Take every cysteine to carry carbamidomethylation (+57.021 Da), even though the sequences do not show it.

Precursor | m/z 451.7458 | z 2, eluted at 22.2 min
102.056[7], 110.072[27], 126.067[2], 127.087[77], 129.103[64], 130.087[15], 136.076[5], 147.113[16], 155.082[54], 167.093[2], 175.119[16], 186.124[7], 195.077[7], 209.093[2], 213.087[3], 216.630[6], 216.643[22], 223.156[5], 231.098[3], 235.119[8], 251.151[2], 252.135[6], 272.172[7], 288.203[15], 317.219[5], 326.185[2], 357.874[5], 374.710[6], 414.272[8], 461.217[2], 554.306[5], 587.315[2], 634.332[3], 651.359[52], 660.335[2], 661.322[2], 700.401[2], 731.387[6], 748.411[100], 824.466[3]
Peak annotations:
ion	m/z
y1 +R	175.12
y2 +L	288.20
y4 +HE	554.31
y5 +P	651.36
y5 2+	326.19
y6 +P	748.41
y6 2+	374.71
b2 +GP	155.08
b3 +P	252.14
y5-NH3	634.33
y6-NH3	731.39
a2	127.09
internal PH	235.12
internal PPHE	461.22
immonium E	102.06
immonium H	110.07
Proposed peptide: GPPPHELR
Conf.: 99%
PTMs: none
Monoisotopic mass: 901.4770 Da
Error: +0.1 ppm
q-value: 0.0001
Protein's organism: Homo sapiens
Precursor neutral mass: 901.477 Da
Residues the ladder does not order: G1-P2, H5-E6

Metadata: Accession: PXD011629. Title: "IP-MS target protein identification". Experimental condition: material: SDS-PAGE gel band of immunoprecipitate; treatment: immunoprecipitation with monoclonal antibody; extract: antibody pull-down, in-gel digest. Enzyme: trypsin. The experiment used HCD for fragmentation.